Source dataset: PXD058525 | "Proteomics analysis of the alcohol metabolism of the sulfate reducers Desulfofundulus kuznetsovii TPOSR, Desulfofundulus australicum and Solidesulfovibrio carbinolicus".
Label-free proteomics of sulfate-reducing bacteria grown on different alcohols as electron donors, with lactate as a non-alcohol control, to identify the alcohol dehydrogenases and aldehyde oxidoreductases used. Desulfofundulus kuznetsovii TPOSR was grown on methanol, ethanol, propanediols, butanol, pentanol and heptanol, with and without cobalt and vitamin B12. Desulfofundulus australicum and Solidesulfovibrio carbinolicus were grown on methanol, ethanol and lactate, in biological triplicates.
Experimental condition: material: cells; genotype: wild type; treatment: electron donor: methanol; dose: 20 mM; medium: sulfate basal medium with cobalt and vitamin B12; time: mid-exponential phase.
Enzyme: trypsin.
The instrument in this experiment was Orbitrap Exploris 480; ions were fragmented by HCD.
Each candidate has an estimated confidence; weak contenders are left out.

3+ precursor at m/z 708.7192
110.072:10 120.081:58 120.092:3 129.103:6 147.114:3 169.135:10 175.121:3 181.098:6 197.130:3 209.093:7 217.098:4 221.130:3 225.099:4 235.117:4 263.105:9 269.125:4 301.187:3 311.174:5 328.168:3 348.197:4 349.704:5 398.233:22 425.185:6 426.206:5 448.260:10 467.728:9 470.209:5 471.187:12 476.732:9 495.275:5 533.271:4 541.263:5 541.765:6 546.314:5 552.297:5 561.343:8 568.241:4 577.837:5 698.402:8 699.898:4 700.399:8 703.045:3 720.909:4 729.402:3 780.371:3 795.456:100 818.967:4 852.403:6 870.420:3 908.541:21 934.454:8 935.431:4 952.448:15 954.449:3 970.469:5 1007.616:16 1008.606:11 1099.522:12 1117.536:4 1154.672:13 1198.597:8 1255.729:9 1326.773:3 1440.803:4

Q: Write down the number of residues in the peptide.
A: 19 residues.

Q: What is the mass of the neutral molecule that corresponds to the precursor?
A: Using (m/z − 1.00728) × 3, the mass is 2123.136 Da.

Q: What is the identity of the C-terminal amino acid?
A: Lysine, K.

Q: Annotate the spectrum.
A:
| m/z | ion |
|---|---|
| 147.114 | y_1 |
| 301.187 | y_3 |
| 448.260 | y_4 |
| 561.343 | y_5 |
| 698.402 | y_6 |
| 349.704 | y_6++ |
| 795.456 | y_7 |
| 398.233 | y_7++ |
| 908.541 | y_8 |
| 1007.616 | y_9 |
| 1154.672 | y_10 |
| 577.837 | y_10++ |
| 1255.729 | y_11 |
| 1326.773 | y_12 |
| 1440.803 | y_13 |
| 720.909 | y_13++ |
| 818.967 | y_15++ |
| 970.469 | b_9 |
| 1117.536 | b_10 |
| 129.103 | y_1-H2O |
| 209.093 | b_2-NH3 |
| 470.209 | b_4-H2O |
| 471.187 | b_4-NH3 |
| 568.241 | b_5-NH3 |
| 780.371 | b_7-H2O |
| 852.403 | b_8-NH3 |
| 952.448 | b_9-H2O |
| 1099.522 | b_10-H2O |
| 1198.597 | b_11-H2O |
| 703.045 | p-NH3+++ |
| 169.135 | internal-PV-CO |
| 197.130 | internal-PV |
| 263.105 | internal-FD |
| 311.174 | internal-PVN |
| 495.275 | internal-PHLF |
| 552.297 | internal-PHLFG |
| 110.072 | immonium H |
| 120.081 | immonium F |

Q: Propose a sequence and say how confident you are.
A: QPFDPVNATFVIPHLFGPK (0.99)